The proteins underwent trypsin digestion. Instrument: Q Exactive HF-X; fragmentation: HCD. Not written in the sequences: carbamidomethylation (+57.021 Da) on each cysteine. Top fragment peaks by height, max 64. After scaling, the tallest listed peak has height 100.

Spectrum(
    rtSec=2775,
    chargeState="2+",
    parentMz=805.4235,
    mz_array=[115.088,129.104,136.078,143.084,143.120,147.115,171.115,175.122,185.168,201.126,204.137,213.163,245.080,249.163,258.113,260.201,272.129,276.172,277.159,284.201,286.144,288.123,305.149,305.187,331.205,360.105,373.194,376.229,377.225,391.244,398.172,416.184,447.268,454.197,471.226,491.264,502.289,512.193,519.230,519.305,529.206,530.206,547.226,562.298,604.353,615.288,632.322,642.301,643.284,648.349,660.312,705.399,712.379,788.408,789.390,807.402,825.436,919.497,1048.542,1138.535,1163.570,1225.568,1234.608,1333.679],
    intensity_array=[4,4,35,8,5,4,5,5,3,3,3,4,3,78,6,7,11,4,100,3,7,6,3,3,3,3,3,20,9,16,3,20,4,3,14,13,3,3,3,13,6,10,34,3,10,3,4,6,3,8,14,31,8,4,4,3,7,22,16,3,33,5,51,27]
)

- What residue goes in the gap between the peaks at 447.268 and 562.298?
  Gap 115.030: aspartate (D), residue mass 115.027.

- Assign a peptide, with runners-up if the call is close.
  YLVADEDVTLNTTR
Confidence: 99%

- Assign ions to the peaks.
  136.078  Imm-Y
143.120  internal VA-CO
171.115  internal VA
175.122  y1
185.168  internal LV-CO
201.126  internal VT
213.163  internal LV
245.080  internal DE
249.163  a2
276.172  y2
277.159  b2
284.201  internal LVA
286.144  internal VAD
376.229  b3
447.268  b4
491.264  y4
562.298  b5
604.353  y5
705.399  y6
919.497  y8
1048.542  y9
1163.570  y10
1234.608  y11
1333.679  y12

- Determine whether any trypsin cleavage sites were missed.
  There are none.

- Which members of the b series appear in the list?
  b2, b3, b4 and b5.

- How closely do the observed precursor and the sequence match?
  Compared with the calculated m/z (805.4070), the error amounts to +20.4 ppm.

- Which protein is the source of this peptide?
  dUTP diphosphatase (dut, A0A1D2K4F2, Brochothrix thermosphacta), residues 131 to 144.